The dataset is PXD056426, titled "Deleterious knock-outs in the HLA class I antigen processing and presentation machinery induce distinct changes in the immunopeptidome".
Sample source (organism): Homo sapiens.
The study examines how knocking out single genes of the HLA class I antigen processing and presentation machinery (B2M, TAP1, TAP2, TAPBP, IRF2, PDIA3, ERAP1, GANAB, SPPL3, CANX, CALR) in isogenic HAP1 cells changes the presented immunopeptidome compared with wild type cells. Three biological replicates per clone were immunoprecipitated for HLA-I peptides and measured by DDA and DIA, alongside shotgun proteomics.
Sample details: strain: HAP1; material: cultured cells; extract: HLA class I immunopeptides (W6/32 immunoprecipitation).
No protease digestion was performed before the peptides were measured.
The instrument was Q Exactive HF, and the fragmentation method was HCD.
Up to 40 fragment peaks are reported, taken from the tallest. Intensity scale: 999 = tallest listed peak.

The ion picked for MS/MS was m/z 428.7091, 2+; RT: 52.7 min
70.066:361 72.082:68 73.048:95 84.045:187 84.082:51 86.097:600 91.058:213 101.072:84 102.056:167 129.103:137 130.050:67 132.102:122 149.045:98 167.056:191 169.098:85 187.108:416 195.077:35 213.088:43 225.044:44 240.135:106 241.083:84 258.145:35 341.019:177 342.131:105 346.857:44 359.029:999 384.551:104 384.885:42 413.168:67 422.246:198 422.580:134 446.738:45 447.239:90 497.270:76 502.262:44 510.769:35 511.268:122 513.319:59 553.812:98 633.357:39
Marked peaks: 70.066: immonium P; 84.045: immonium E-H2O; 102.056: a(1); 130.050: b(1); 169.098: y(2)-H2O; 187.108: y(2); 240.135: y(3)-H2O; 241.083: b(2)-H2O; 258.145: y(3); 342.131: b(3)-H2O; 413.168: b(4)-H2O; 497.270: y(6)
Assignment: [Acetyl]-SETAPAAPA
Match confidence: confident
Alternative assignments: nothing close
Molecular formula: C36H57N9O15; Calculated monoisotopic mass: 855.3974 Da; Intensity explained: 30%; Backbone bonds with an ion: 4 of 8